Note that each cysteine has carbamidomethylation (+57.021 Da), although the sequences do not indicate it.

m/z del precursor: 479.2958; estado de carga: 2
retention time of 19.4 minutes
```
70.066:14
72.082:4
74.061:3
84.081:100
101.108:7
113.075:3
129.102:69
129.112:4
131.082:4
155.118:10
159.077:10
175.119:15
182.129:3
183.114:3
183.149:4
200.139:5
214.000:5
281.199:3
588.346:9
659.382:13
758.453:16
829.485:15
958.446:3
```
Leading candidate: KAVASIVNR, secure
Molecular formula: C41H76N14O12
Precursor mass error: +0.3 ppm
Intensity explained: 61%
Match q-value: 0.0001
Order not shown by the fragments: S5-N8
Peak assignments: 175.119 y(1) | 588.346 y(5) | 659.382 y(6) | 758.453 y(7) | 829.485 y(8) | 200.139 b(2) | 182.129 b(2)-H2O | 183.114 b(2)-NH3 | 281.199 b(3)-H2O | 101.108 a(1) | 72.082 immonium V | 84.081 immonium K-NH3 | 129.112 immonium R

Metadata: Taxon: Microbacterium sp. LEw-1055. Shotgun proteomics of the bacterium Microbacterium lemovicicum Viu22 exposed to 10 µM uranyl nitrate versus an untreated control, sampled at 30 min, 4 h and 24 h. Proteins were identified against a database derived from the strain's complete genome. Sample conditions: strain: Viu22. The proteins underwent trypsin digestion. MS used: Q Exactive HF.